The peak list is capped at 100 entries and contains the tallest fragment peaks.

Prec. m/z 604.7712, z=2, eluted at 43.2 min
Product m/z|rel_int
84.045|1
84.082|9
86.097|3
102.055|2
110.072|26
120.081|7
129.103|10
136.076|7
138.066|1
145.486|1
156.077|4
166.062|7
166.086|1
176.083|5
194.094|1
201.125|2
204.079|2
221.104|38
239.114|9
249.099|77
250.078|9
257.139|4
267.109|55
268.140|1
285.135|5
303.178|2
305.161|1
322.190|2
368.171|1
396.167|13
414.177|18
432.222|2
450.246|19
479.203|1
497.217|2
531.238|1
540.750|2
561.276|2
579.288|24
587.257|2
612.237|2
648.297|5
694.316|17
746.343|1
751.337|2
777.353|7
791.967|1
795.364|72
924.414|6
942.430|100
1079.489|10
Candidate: EHFTDEQRF (prob. 99%)
Modified residues: none
Molecular formula: C53H73N15O18
Protein match: Condensin-2 complex subunit D3 (NCAPD3, P42695)
Location: 1105-1113
Organism: Homo sapiens
Measured neutral mass: 1207.528 Da
Marked peaks: 166.086 y1; 322.190 y2; 450.246 y3; 579.288 y4; 694.316 y5; 795.364 y6; 942.430 y7; 1079.489 y8; 267.109 b2; 414.177 b3; 305.161 y2-NH3; 561.276 y4-H2O; 777.353 y6-H2O; 924.414 y7-H2O; 531.238 y8-H2O++; 249.099 b2-H2O; 396.167 b3-H2O; 497.217 b4-H2O; 612.237 b5-H2O; 102.055 a1; 239.114 a2; 257.139 internal HF-CO; 285.135 internal HF; 84.045 E-H2O immonium; 110.072 H immonium; 120.081 F immonium

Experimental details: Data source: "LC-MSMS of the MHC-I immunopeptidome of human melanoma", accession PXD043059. Material from Homo sapiens was analysed. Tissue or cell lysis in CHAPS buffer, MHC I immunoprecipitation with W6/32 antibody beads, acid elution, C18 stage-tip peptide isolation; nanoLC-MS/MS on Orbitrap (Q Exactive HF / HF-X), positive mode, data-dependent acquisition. Experimental condition: extract: MHC class I immunoprecipitated peptides. Sample preparation did not include digestion with a protease.